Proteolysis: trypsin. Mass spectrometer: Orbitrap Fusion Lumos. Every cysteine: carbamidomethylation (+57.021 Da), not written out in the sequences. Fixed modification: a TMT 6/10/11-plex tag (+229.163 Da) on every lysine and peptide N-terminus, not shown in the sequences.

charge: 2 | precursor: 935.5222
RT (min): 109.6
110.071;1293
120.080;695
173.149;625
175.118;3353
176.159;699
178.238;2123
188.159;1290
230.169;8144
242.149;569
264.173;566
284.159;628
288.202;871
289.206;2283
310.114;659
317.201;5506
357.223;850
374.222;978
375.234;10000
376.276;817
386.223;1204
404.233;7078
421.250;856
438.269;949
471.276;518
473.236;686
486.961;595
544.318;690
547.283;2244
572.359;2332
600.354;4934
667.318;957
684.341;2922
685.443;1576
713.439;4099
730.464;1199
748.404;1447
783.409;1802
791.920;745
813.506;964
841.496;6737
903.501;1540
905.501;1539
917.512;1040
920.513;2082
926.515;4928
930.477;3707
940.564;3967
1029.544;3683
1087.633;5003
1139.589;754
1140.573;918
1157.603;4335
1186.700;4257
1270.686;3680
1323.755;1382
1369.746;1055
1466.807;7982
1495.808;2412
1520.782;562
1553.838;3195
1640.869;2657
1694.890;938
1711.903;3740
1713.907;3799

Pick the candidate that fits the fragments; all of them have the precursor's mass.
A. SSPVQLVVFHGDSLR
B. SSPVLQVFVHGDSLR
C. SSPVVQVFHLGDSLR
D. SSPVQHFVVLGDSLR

Candidate B. Matched b and y fragment ions: 21 for A, 25 for B, 15 for C and 15 for D.

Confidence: 0.99
Fragment annotation: y1 +R (175.12), y2 +L (288.20), y3 +S (375.23), y5 +GD (547.28), y6 +H (684.34), y7 +V (783.41), y8 +F (930.48), y9 +V (1029.54), y10 +Q (1157.60), y11 +L (1270.69), y12 +V (1369.75), y13 +P (1466.81), y14 +S (1553.84), b1 +S (317.20), b2 +S (404.23), b4 +PV (600.35), b5 +L (713.44), b6 +Q (841.50), b7 +V (940.56), b8 +F (1087.63), b9 +V (1186.70), b10 +H (1323.76), b12 +GD (1495.81), b12^2 (748.40), b13^2 +S (791.92), y3-18 (357.22), y4-17 (473.24), y6-17 (667.32), y10-18 (1139.59), y10-17 (1140.57), b2-18 (386.22), a1 (289.21), a4 (572.36), a5 (685.44), a6 (813.51), p-18^2 (926.52), internal LQ (242.15), internal SPV (284.16), internal HGD (310.11), internal PVLQ (438.27), imm(H) (110.07), imm(F) (120.08), tag ion (230.17)